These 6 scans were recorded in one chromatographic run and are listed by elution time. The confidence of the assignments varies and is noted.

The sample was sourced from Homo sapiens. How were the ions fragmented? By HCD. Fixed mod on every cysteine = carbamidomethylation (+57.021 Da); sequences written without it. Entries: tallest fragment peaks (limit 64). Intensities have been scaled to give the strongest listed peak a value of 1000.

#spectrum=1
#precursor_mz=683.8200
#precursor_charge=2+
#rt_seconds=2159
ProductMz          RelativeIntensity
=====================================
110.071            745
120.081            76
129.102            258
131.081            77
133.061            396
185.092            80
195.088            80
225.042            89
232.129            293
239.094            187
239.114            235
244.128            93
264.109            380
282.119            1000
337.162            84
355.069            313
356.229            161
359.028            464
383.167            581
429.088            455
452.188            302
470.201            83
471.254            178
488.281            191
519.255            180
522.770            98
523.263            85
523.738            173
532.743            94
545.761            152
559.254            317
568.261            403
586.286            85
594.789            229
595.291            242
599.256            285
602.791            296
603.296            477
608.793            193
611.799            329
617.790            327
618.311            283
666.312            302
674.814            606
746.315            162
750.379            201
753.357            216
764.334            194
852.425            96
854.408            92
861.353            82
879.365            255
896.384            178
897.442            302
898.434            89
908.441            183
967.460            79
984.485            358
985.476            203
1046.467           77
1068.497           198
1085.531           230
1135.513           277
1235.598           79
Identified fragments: 133.061 -> y1 +N; 232.129 -> y2 +V; 488.281 -> y5 +KGA; 750.379 -> y7 +FD; 897.442 -> y8 +F; 984.485 -> y9 +S; 1085.531 -> y10 +T; 611.799 -> y11++ +H; 282.119 -> b3 +SGH; 383.167 -> b4 +T; 470.201 -> b5 +S; 764.334 -> b7 +FF; 879.365 -> b8 +D; 532.743 -> b10++ +KG; 1135.513 -> b11 +A; 568.261 -> b11++; 617.790 -> b12++ +V; 471.254 -> y5-NH3; 586.286 -> y6-NH3; 967.460 -> y9-NH3; 1068.497 -> y10-NH3; 602.791 -> y11-H2O++; 264.109 -> b3-H2O; 452.188 -> b5-H2O; 599.256 -> b6-H2O; 746.315 -> b7-H2O; 861.353 -> b8-H2O; 1046.467 -> b10-H2O; 523.738 -> b10-H2O++; 559.254 -> b11-H2O++; 608.793 -> b12-H2O++; 674.814 -> parent-H2O++; 195.088 -> int GH; 239.114 -> int HT; 244.128 -> int DK; 356.229 -> int KGAV; 110.071 -> immonium H; 120.081 -> immonium F
Putative IDs:
#1 SGHTSFFDKGAVN (confidence 99%)
Formula: C60H87N17O20; Species: Homo sapiens; Neutral mass: 1365.625 Da

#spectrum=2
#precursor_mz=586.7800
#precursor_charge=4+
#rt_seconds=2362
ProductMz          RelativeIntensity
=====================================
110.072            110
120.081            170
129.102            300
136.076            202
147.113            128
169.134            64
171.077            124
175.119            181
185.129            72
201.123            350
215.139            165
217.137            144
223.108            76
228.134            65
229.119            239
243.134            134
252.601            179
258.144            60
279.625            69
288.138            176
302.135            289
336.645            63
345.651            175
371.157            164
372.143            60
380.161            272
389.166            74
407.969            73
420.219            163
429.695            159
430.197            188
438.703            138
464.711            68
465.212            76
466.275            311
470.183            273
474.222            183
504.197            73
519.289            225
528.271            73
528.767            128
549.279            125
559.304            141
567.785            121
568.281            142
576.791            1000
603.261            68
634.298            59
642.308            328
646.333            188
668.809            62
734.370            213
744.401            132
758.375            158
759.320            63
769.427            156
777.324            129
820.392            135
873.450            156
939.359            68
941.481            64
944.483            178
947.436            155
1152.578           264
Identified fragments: 175.119 -> y1 +R; 420.219 -> y4 +SAS; 519.289 -> y5 +V; 769.427 -> y7 +HI; 941.481 -> y9 +GD; 528.271 -> y10++ +N; 1152.578 -> y11 +P; 576.791 -> y11++; 642.308 -> y12++ +M; 734.370 -> y14++ +AI; 504.197 -> b4; 252.601 -> b4++; 603.261 -> b5 +V; 302.135 -> b5++; 345.651 -> b6++ +S; 777.324 -> b7 +S; 389.166 -> b7++; 438.703 -> b8++ +V; 947.436 -> b9 +A; 474.222 -> b9++; 567.785 -> y11-H2O++; 568.281 -> y11-NH3++; 372.143 -> b3-H2O; 336.645 -> b6-H2O++; 759.320 -> b7-H2O; 380.161 -> b7-H2O++; 429.695 -> b8-H2O++; 465.212 -> b9-H2O++; 185.129 -> int AI; 258.144 -> int SVA; 634.298 -> int PNGDHI; 110.072 -> immonium H; 430.197 -> b8-H2O++ 13C
Putative IDs:
#1 HDHNVSSVAIMPNGDHIVSASR via the M+1 peak (confidence 90%)
Formula: C97H155N33O33S; Species: Homo sapiens; Neutral mass: 2343.091 Da (M+1 peak)

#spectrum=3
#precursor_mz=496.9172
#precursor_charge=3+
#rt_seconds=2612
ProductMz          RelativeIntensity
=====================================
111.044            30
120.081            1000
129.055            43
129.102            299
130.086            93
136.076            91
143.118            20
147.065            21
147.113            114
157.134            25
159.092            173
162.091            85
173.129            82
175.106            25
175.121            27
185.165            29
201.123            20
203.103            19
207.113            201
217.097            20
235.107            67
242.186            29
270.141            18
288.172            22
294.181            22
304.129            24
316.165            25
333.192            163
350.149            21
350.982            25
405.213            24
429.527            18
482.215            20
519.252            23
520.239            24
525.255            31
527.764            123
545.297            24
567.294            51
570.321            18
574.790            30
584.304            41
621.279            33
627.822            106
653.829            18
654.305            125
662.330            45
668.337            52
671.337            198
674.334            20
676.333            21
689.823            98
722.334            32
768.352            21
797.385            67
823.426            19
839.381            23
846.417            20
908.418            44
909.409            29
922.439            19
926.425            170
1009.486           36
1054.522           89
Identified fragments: 147.113 -> y1 +K; 333.192 -> y2 +W; 567.294 -> y4 +AY; 668.337 -> y5 +T; 797.385 -> y6 +E; 926.425 -> y7 +E; 1054.522 -> y8 +K; 527.764 -> y8++; 584.304 -> y9++ +L; 627.822 -> y10++ +S; 671.337 -> y11++ +S; 235.107 -> b2 +FS; 129.102 -> y1-H2O; 130.086 -> y1-NH3; 316.165 -> y2-NH3; 908.418 -> y7-H2O; 519.252 -> y8-NH3++; 662.330 -> y11-H2O++; 217.097 -> b2-H2O; 304.129 -> b3-H2O; 207.113 -> a2; 173.129 -> int SL-CO; 201.123 -> int SL; 242.186 -> int LK; 350.149 -> int YW; 120.081 -> immonium F; 136.076 -> immonium Y; 159.092 -> immonium W
Putative IDs:
#1 FSSLKEETAYWK (confidence 99%)
Formula: C70H101N15O21; Species: Homo sapiens; Neutral mass: 1487.730 Da

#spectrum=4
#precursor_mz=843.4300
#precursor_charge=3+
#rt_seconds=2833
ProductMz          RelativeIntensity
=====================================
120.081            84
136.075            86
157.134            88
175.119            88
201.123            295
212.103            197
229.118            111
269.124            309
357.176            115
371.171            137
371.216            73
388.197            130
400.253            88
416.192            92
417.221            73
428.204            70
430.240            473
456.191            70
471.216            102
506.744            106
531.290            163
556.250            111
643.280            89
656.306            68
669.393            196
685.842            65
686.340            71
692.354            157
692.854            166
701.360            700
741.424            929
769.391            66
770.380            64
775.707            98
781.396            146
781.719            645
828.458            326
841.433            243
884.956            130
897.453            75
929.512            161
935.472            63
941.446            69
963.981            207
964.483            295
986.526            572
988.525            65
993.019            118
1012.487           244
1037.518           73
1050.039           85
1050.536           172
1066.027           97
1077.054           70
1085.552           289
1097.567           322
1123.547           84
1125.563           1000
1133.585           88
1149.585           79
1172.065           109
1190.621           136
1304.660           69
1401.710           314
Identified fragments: 175.119 -> y1 +R; 430.240 -> y4 +PSA; 531.290 -> y5 +T; 741.424 -> y7 +PL; 371.216 -> y7++; 828.458 -> y8 +S; 929.512 -> y9 +T; 986.526 -> y10 +G; 1133.585 -> y11 +F; 1190.621 -> y12 +G; 1304.660 -> y13 +N; 1401.710 -> y14 +P; 701.360 -> y14++; 692.354 -> y14-H2O++; 692.854 -> y14-NH3++; 269.124 -> int PNG; 357.176 -> int TPSA; 416.192 -> int PNGF; 120.081 -> immonium F
Putative IDs:
#1 [+42.0106]-ENTFPSPKAIPNGFGTSPLTPSAR (confidence 80%)
#2 ENTFPSPK[+42.0106]AIPNGFGTSPLTPSAR (confidence 5%)
Species: Homo sapiens; Neutral mass: 2527.268 Da

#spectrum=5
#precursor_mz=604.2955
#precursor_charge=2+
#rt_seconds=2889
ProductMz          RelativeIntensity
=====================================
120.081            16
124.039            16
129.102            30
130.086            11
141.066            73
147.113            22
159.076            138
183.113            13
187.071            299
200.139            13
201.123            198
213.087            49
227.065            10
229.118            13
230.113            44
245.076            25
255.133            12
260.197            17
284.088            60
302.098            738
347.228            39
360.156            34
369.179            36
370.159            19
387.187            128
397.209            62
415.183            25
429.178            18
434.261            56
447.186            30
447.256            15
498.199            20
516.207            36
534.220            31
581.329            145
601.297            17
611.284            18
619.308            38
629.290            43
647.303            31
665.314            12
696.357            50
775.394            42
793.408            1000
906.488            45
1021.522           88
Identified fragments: 147.113 -> y1 +K; 260.197 -> y2 +L; 347.228 -> y3 +S; 434.261 -> y4 +S; 581.329 -> y5 +F; 696.357 -> y6 +D; 793.408 -> y7 +P; 397.209 -> y7++; 906.488 -> y8 +I; 1021.522 -> y9 +D; 187.071 -> b2 +GE; 302.098 -> b3 +D; 415.183 -> b4 +I; 129.102 -> y1-H2O; 130.086 -> y1-NH3; 775.394 -> y7-H2O; 284.088 -> b3-H2O; 159.076 -> a2; 387.187 -> a4; 183.113 -> int SL-H2O; 201.123 -> int SL; 213.087 -> int PD; 227.065 -> int ED-H2O; 229.118 -> int DI; 245.076 -> int ED; 360.156 -> int PDF; 447.186 -> int PDFS; 534.220 -> int PDFSS; 647.303 -> int PDFSSL; 120.081 -> immonium F
Putative IDs:
#1 GEDIPDFSSLK (confidence 99%)
Formula: C53H82N12O20; Species: Homo sapiens; Neutral mass: 1206.576 Da

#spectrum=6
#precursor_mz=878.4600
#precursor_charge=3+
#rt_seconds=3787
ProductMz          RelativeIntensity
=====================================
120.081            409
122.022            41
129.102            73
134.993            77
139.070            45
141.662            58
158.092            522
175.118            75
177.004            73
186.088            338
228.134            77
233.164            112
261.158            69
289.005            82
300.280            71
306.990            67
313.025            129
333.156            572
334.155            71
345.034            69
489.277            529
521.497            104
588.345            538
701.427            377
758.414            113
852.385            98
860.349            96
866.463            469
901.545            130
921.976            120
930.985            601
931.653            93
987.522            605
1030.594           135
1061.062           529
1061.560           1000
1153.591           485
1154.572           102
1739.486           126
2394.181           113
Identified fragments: 175.118 -> y1 +R; 489.277 -> y4 +SVQ; 588.345 -> y5 +V; 701.427 -> y6 +L; 901.545 -> y8 +SL; 1030.594 -> y9 +E; 758.414 -> y13++; 866.463 -> y15++ +SE; 930.985 -> y16++ +E; 987.522 -> y17++ +L; 1061.062 -> y18++ +F; 1153.591 -> y20++ +NA; 158.092 -> y1-NH3; 921.976 -> y16-H2O++; 186.088 -> int NA; 228.134 -> int VQ; 233.164 -> int FL-CO; 261.158 -> int FL; 333.156 -> int NAF; 120.081 -> immonium F; 1061.560 -> y18++ 13C
Putative IDs:
#1 [+42.0106]-ERNAFLESELDEKESLLVSVQR (confidence 90%)
Formula: C113H185N31O41; Species: Homo sapiens; Neutral mass: 2632.358 Da